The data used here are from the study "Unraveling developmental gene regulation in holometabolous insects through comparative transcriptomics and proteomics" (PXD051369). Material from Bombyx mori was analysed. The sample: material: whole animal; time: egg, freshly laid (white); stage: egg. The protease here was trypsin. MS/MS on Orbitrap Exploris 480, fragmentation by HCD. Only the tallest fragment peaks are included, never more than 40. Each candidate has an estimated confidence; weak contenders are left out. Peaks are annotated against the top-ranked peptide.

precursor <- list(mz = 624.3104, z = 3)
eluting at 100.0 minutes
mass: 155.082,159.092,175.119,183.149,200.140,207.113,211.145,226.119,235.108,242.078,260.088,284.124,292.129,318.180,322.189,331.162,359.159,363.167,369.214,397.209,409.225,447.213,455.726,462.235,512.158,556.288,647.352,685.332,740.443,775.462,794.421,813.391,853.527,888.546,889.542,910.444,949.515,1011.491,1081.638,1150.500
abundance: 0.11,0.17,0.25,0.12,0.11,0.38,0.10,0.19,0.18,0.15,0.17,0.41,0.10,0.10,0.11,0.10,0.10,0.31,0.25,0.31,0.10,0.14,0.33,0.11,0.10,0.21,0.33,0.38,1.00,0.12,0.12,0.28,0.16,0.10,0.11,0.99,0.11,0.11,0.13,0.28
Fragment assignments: 910.44 (y7), 207.11 (a2), 685.33 (y5), 455.73 (y7^2), 363.17 (b3), 813.39 (y6), 369.21 (GPLT internal), 175.12 (y1), 556.29 (y4), 226.12 (PQ internal), 235.11 (b2), 447.21 (y7-NH3^2), 183.15 (PL-CO internal), 1011.49 (y8), 155.08 (GP internal), 462.24 (b4), 211.15 (PL internal), 292.13 (YQ internal)
What it could be:
  AYQVMGPLTPQEFYAR - high
Modified residues: none | Intensity explained: 51% | Backbone bonds with an ion: 9 of 15 | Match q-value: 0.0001 | Precursor neutral mass: 1869.909 Da | Order taken from the database: A1-Y2, M5-L8, F13-A15